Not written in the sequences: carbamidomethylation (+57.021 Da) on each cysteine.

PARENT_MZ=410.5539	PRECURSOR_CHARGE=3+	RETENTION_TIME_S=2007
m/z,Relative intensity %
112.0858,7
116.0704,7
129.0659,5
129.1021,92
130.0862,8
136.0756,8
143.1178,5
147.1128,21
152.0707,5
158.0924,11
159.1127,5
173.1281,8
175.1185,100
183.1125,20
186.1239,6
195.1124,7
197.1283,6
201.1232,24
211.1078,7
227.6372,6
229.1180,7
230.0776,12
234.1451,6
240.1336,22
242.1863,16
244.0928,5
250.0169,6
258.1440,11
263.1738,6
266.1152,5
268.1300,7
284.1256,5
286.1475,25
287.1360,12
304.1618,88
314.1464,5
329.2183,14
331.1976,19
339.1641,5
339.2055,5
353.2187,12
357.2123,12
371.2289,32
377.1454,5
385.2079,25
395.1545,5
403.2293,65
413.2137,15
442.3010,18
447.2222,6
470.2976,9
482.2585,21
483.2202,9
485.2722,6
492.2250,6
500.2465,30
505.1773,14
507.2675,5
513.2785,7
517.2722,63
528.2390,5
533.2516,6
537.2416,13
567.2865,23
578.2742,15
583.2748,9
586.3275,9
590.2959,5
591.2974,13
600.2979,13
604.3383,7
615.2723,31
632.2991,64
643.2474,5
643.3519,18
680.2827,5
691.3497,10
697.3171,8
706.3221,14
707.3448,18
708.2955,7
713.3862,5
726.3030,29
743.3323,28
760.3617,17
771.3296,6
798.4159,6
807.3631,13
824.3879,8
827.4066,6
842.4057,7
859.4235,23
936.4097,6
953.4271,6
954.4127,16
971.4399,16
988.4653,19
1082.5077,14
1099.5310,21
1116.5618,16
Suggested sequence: IKEVQDNVER
Assignment confidence: 0.99
Modifications: none
Mass error: -1.1 ppm
Share of listed intensity explained: 54%
Cleavages seen: 9 of 9
Precursor neutral mass: 1228.640 Da
Order not shown by the fragments: none
Ion assignments: 175.1185 y1; 304.1618 y2; 403.2293 y3; 632.2991 y5; 517.2722 y4; 371.2289 b3; 615.2723 y5-NH3; 500.2465 y4-NH3; 743.3323 y6-NH3; 286.1475 y2-H2O; 201.1232 int EV-CO; 859.4235 y7; 240.1336 int KE-H2O; 1099.5310 y9-NH3; 988.4653 y8; 442.3010 a4; 760.3617 y6; 1116.5618 y9; 971.4399 y8-NH3; 242.1863 b2; 287.1360 y2-NH3; 353.2187 b3-H2O; 230.0776 int DN; 357.2123 int KEV; 158.0924 y1-NH3; 258.1440 int KE; 470.2976 b4; 112.0858 imm(R-NH3); 229.1180 int EV; 211.1078 int EV-H2O; 842.4057 y7-NH3; 485.2722 int KEVQ; 244.0928 int QD; 713.3862 b6

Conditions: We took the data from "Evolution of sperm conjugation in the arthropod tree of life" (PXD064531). Proteolytic enzyme: trypsin. Tandem mass spectra were obtained on Orbitrap Fusion Lumos.